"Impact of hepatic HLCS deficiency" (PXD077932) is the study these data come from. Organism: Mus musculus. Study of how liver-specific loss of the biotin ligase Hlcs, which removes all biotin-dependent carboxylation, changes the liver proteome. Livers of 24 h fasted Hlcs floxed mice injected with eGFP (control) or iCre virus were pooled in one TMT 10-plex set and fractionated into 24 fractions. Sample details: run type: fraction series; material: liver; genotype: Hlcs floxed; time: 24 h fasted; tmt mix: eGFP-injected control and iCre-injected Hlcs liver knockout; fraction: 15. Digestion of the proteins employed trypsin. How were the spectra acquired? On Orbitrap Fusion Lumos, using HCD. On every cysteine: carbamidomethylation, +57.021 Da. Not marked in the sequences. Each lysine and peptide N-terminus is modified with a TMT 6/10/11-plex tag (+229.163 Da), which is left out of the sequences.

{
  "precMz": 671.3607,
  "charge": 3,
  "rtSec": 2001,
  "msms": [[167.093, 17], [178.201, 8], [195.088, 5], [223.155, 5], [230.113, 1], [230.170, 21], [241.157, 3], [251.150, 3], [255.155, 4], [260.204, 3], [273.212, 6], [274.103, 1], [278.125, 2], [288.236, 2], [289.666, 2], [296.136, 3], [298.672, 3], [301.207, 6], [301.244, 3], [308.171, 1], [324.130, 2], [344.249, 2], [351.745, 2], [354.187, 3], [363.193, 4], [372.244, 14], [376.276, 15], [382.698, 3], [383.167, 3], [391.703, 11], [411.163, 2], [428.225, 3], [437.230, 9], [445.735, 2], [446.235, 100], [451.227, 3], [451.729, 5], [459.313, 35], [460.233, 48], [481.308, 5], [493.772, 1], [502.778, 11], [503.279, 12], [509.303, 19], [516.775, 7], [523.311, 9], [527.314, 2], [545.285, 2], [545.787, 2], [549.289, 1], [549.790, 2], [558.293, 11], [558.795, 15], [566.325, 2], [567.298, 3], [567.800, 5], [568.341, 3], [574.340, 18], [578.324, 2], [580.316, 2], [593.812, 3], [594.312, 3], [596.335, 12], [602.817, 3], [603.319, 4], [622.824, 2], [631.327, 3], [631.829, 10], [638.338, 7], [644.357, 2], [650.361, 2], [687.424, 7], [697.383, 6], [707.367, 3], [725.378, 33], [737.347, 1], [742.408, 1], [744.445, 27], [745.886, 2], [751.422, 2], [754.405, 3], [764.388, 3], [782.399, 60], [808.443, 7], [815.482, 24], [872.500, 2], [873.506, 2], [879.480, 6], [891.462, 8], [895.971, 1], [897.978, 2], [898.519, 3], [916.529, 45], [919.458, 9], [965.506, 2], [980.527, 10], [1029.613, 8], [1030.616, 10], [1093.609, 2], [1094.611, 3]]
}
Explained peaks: 167.093 [int. GH-CO] | 195.088 [int. GH] | 223.155 [int. HI-CO] | 230.113 [int. TAG] | 230.170 [tag ion] | 251.150 [int. HI] | 255.155 [b(3)++] | 273.212 [a(1)] | 274.103 [int. SEG] | 278.125 [int. AHS-H2O] | 289.666 [b(4)-H2O++] | 296.136 [int. AHS] | 298.672 [b(4)++] | 301.207 [b(1)] | 308.171 [int. GHI] | 324.130 [int. EGH] | 344.249 [a(2)] | 354.187 [b(5)-H2O++] | 363.193 [b(5)++] | 372.244 [b(2)] | 376.276 [y(1)] | 382.698 [b(6)-H2O++] | 391.703 [b(6)++] | 411.163 [int. HSEG] | 451.227 [b(7)-H2O++] | 459.313 [y(2)-CH4SO] | 460.233 [b(7)++] | 481.308 [a(3)] | 509.303 [b(3)] | 516.775 [b(8)++] | 523.311 [y(2)] | 558.293 [b(9)-H2O++] | 558.795 [b(9)-H2O++ isotope] | 567.298 [b(9)++] | 568.341 [a(4)] | 574.340 [y(3)-CH4SO] | 578.324 [b(4)-H2O] | 593.812 [b(10)-H2O++] | 594.312 [b(10)-H2O++ isotope] | 596.335 [b(4)] | 602.817 [b(10)++] | 603.319 [b(10)++ isotope] | 631.327 [b(11)++] | 638.338 [y(3)] | 687.424 [y(4)-CH4SO] | 697.383 [a(5)] | 707.367 [b(5)-H2O] | 725.378 [b(5)] | 744.445 [y(5)-CH4SO] | 751.422 [y(4)] | 754.405 [a(6)] | 764.388 [b(6)-H2O] | 782.399 [b(6)] | 808.443 [y(5)] | 815.482 [y(6)-CH4SO] | 879.480 [y(6)] | 891.462 [a(7)] | 916.529 [y(7)-CH4SO] | 919.458 [b(7)] | 980.527 [y(7)] | 1029.613 [y(8)-CH4SO] | 1030.616 [y(8)-CH4SO isotope] | 1093.609 [y(8)]
Candidate: AAHSEGHITAGLDM(+15.99)K
Assignment confidence: very high
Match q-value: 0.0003
Taxon: Mus musculus
Residues the ladder does not order: none